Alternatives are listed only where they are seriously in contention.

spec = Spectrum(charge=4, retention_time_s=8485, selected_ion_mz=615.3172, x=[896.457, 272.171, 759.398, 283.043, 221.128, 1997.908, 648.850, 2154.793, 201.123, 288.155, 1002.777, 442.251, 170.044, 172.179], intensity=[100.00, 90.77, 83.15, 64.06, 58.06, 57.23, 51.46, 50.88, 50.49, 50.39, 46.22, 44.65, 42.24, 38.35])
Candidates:
1) TFLEGEGVESISSIIHSSLAEPR (prob. 0.60)
2) something else (prob. 0.40)
Ion assignments:
* 272.171 = y2+
* 759.398 = y7+
* 896.457 = y8+
* 648.850 = y12++
* 221.128 = a2+
* 201.123 = int. SI
* 288.155 = int. SIS

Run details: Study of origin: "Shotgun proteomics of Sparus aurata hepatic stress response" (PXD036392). Taxonomy: Sparus aurata. The sample: material: liver; trial: overcrowding; time: 54 days. Proteolysis was carried out with trypsin. Note that the instrument was Q Exactive.